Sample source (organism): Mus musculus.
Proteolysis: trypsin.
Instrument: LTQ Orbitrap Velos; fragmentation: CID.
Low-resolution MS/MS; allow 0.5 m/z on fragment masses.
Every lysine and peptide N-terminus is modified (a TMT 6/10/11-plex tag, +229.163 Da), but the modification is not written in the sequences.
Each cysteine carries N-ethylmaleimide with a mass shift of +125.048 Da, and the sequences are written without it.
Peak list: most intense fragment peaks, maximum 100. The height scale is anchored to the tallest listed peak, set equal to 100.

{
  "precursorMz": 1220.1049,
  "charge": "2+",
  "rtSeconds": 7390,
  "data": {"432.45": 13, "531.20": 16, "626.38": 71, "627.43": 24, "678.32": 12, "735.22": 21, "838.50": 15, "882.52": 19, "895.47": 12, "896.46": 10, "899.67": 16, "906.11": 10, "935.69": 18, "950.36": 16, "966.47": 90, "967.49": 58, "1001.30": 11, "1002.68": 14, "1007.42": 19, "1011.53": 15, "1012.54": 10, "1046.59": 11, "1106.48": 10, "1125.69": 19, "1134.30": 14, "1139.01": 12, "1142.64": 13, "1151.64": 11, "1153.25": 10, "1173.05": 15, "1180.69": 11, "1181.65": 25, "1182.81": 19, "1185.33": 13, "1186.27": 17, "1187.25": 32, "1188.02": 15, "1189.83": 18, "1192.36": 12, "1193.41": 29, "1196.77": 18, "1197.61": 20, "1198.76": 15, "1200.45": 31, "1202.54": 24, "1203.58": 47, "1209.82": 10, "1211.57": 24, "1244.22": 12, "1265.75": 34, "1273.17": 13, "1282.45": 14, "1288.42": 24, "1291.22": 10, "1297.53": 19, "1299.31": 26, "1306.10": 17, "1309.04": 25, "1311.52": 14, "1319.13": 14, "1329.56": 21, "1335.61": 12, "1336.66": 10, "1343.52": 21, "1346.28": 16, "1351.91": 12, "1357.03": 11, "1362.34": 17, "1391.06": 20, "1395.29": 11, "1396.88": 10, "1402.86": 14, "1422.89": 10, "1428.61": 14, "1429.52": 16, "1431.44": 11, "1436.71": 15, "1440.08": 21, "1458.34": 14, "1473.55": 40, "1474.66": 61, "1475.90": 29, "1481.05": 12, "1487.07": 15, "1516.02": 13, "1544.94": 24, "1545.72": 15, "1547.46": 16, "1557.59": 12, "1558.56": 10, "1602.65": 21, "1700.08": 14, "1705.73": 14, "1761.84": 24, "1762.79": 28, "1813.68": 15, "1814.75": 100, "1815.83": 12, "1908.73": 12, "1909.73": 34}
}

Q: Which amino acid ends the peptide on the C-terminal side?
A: R = arginine.

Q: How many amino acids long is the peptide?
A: The peptide is 21 residues long.

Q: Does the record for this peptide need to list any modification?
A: No modification to report.

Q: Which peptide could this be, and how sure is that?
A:
  MAVFGFEMSEDAGPDGALLPR (confident, 99%)

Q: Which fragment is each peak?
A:
mz,ion
966.47,y10
626.38,y6
967.49,y10 13C
1473.55,b11
1762.79,y17 13C
1761.84,y17
627.43,y6 13C
735.22,b5
882.52,b6
1297.53,y13
531.20,b3
1429.52,y14 13C
1011.53,b7
1813.68,b15
838.50,y8
1428.61,y14
1142.64,b8
895.47,y9
1908.73,y18
678.32,b4
1557.59,y15
1558.56,y15 13C
1012.54,b7 13C